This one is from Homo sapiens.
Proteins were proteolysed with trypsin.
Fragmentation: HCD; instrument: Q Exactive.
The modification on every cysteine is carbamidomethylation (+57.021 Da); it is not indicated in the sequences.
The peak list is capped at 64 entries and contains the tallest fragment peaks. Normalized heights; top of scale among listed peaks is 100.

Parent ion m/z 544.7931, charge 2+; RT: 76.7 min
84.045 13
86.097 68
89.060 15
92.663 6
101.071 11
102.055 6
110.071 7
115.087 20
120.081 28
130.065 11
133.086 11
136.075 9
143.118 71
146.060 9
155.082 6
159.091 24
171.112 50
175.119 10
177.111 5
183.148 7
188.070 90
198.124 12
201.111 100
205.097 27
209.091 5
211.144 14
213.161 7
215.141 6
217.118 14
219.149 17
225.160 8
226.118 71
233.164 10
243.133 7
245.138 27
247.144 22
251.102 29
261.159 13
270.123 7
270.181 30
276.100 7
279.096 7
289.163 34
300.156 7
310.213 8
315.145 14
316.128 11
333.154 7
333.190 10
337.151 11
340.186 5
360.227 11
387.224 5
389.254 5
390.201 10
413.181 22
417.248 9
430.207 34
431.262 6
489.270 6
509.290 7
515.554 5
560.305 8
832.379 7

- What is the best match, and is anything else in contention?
  AVVFLEPQW (99%)

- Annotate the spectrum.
  m/z 84.045: imm(E-H2O)
m/z 86.097: imm(L/I)
m/z 101.071: imm(Q)
m/z 102.055: imm(E)
m/z 120.081: imm(F)
m/z 143.118: a2
m/z 159.091: imm(W)
m/z 171.112: b2
m/z 205.097: y1
m/z 270.181: b3
m/z 315.145: y2-H2O
m/z 316.128: y2-NH3
m/z 333.154: y2
m/z 340.186: LEP internal
m/z 360.227: VFL internal
m/z 389.254: a4
m/z 390.201: FLE internal
m/z 413.181: y3-NH3
m/z 417.248: b4
m/z 430.207: y3
m/z 489.270: VFLE internal

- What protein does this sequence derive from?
  Low affinity immunoglobulin gamma Fc region receptor III-B (FCGR3B, O75015), residues 26 to 34 (not unique: other genes encoding it, 1).

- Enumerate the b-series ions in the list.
  b2, b3 and b4.

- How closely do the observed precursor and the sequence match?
  With a calculated m/z of 544.7924, the error comes to +1.3 ppm.

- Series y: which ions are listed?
  y1, y2 and y3.